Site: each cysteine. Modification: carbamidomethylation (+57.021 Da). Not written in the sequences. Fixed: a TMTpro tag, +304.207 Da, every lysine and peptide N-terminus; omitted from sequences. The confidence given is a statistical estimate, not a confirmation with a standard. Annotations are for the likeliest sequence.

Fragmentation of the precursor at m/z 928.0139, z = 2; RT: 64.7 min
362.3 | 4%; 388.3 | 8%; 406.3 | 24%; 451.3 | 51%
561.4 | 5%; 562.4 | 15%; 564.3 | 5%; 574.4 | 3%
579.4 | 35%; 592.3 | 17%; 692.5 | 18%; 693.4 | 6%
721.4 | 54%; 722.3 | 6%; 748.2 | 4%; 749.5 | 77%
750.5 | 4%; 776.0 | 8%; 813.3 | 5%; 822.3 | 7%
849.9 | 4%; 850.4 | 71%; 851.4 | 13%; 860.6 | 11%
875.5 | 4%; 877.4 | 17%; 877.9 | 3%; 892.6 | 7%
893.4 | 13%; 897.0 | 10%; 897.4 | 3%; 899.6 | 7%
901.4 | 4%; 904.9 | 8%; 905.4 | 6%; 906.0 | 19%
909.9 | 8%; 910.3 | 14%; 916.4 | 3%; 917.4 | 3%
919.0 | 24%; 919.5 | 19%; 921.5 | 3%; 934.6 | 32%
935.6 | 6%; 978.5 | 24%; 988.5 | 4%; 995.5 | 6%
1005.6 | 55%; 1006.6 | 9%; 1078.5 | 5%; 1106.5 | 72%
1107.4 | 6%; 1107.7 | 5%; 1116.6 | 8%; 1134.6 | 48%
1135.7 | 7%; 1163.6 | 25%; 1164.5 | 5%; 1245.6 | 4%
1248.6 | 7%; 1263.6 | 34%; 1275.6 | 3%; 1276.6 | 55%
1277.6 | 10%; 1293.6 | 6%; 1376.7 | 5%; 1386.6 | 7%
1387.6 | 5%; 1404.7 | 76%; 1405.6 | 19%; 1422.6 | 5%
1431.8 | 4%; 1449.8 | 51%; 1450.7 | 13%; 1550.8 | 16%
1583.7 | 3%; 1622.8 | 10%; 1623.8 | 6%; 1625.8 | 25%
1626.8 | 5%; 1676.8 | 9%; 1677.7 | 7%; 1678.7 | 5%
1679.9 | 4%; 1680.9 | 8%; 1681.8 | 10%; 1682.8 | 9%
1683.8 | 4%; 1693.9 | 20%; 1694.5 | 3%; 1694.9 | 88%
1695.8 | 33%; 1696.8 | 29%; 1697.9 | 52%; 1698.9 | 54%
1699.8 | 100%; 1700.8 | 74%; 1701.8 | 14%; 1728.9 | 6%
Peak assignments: y1 +K at 451.3, y2 +Q at 579.4, y3 +L at 692.5, y4 +G at 749.5, y5 +Q at 877.4, y6 +G at 934.6, y7 +A at 1005.6, y8 +E at 1134.6, y9 +E at 1263.6, y10 +W at 1449.8, b1 +T at 406.3, b2 +W at 592.3, b3 +E at 721.4, b4 +E at 850.4, b5 +A at 921.5, b6 +G at 978.5, b7 +Q at 1106.5, b8 +G at 1163.6, b9 +L at 1276.6, b10 +Q at 1404.7, y2-H2O at 561.4, y2-NH3 at 562.4, y5-NH3 at 860.6, y7-NH3 at 988.5, y8-H2O at 1116.6, y9-H2O at 1245.6, y10-H2O at 1431.8, b2-H2O at 574.4, b10-H2O at 1386.6, a2 at 564.3, a7 at 1078.5, a10 at 1376.7, p-H2O²⁺ at 919.0, b3 13C at 722.3, y4 13C at 750.5, b4 13C at 851.4, y6 13C at 935.6, y7 13C at 1006.6, b7 13C at 1107.4, y8 13C at 1135.7, b8 13C at 1164.5, b9 13C at 1277.6, b10-H2O 13C at 1387.6, b10 13C at 1405.6, y10 13C at 1450.7
Sequence: TWEEAGQGLQK 99%
PTMs: only the fixed ones
Chemical formula: C70[13C]14H133N17[15N]4O25
Monoisotopic mass: 1854.0133 Da
Precursor error: -0.0 ppm
Share of listed intensity explained: 56%
Taxon: Streptomyces formicae
Order not fixed by the main ion series: none

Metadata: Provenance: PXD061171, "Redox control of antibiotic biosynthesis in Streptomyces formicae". Biological source: Streptomyces formicae. Recorded for this sample: material: whole-cell biomass; medium: SFM agar; time: 5 days growth. Peptides were generated by digestion with trypsin. Tandem mass spectra were obtained on Orbitrap Eclipse by means of CID fragmentation. MS2 resolution: low (0.5 m/z tolerance).